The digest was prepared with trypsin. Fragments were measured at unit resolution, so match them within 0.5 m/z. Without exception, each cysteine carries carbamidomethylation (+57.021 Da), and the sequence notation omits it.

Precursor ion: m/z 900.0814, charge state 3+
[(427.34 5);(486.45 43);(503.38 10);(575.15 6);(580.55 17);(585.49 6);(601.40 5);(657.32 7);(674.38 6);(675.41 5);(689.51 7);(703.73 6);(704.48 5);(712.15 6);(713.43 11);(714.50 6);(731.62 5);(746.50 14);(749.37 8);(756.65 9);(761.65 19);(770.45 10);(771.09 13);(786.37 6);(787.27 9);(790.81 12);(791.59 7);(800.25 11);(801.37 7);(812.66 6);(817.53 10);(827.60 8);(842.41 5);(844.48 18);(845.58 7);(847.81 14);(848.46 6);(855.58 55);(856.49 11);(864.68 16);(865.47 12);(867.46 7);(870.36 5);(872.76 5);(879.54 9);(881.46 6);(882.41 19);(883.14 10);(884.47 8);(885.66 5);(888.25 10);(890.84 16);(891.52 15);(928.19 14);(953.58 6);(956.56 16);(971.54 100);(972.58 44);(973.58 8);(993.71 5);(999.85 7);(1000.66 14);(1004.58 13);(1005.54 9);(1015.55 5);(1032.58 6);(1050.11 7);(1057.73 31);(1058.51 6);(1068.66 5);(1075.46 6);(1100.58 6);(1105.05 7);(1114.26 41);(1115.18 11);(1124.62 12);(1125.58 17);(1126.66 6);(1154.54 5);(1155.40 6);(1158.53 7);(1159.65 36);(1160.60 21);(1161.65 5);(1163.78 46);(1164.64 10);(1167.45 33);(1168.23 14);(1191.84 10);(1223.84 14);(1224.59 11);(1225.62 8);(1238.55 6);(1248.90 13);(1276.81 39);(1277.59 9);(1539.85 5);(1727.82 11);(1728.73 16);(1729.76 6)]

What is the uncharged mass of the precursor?
2697.222 Da. Working: subtract the proton mass 1.00728 from the m/z, then multiply by 3.

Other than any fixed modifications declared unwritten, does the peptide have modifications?
No, nothing to report.

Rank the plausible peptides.
MIEEPLMCAYCVTEPGAGSDVAGIK
ID confidence: 99%
Could also be: none found

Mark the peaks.
689.51 [y7], 746.50 [y8 +G], 817.53 [y9 +A], 971.54 [y11 +PG], 486.45 [y11(2+)], 1100.58 [y12 +E], 601.40 [y13(2+) +T], 812.66 [y16(2+) +YCV], 847.81 [y17(2+) +A], 928.19 [y18(2+) +C], 993.71 [y19(2+) +M], 1050.11 [y20(2+) +L], 503.38 [b4], 713.43 [b6 +PL], 844.48 [b7 +M], 1004.58 [b8 +C], 1075.46 [b9 +A], 1238.55 [b10 +Y], 749.37 [b12(2+) +CV], 800.25 [b13(2+) +T], 1727.82 [b14 +E], 864.68 [b14(2+)], 1191.84 [b22(2+)], 1276.81 [b24(2+) +GI], 585.49 [y6-NH3], 953.58 [y11-H2O], 790.81 [b13-H2O(2+)], 855.58 [b14-H2O(2+)], 714.50 [b6 isotope], 845.58 [b7 isotope], 972.58 [y11 isotope]

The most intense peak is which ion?
The m/z 971.54 peak is y11, meaning the last 11 residues (PGAGSDVAGIK), charge 1+.